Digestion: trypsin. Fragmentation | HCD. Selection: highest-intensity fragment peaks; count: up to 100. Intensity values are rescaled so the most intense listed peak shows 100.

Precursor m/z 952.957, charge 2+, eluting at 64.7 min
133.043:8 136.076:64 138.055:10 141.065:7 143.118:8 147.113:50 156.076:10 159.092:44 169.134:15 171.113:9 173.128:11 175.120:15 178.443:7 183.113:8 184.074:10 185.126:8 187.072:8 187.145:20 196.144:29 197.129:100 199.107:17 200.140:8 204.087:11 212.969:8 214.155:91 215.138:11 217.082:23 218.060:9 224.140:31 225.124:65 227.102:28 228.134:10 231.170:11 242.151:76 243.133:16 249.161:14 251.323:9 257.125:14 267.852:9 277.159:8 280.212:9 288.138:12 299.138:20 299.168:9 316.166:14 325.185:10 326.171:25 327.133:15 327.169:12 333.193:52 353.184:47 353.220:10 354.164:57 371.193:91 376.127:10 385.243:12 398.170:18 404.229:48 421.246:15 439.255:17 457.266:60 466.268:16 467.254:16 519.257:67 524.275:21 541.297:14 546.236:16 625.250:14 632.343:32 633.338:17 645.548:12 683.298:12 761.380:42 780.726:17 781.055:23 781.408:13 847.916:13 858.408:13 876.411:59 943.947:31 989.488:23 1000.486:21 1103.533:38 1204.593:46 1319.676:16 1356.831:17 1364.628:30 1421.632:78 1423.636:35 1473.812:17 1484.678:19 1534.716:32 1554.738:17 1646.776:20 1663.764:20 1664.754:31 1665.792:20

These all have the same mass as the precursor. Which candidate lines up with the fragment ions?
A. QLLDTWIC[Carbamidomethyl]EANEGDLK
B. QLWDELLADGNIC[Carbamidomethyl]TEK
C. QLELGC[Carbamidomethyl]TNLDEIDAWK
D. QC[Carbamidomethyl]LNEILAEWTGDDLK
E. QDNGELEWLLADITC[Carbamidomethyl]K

Candidate C. Number of matched b and y ions: 3 for A, 3 for B, 17 for C, 1 for D and 2 for E.

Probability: 99%
Explained peaks: y1 = 147.113 | y2 = 333.193 | y3 = 404.229 | y4 = 519.257 | y5 = 632.343 | y6 = 761.380 | y7 = 876.411 | y8 = 989.488 | y9 = 1103.533 | y10 = 1204.593 | y11 = 1364.628 | y12 = 1421.632 | y13 = 1534.716 | y14 = 1663.764 | b2 = 242.151 | b3 = 371.193 | b5 = 541.297 | y2-NH3 = 316.166 | y7-H2O = 858.408 | b2-H2O = 224.140 | b2-NH3 = 225.124 | b3-H2O = 353.184 | b3-NH3 = 354.164 | b4-H2O = 466.268 | b4-NH3 = 467.254 | b5-NH3 = 524.275 | b13-NH3 = 1484.678 | a2 = 214.155 | prec-H2O(2+) = 943.947 | LG-CO internal = 143.118 | LG internal = 171.113 | DA internal = 187.072 | NL-CO internal = 200.140 | LE-CO internal = 215.138 | GC[Carbamidomethyl] internal = 218.060 | NL internal = 228.134 | LE internal = 243.133 | C[Carbamidomethyl]TN internal = 376.127 | immonium C(cam) = 133.043 | immonium W = 159.092 | y14 13C = 1664.754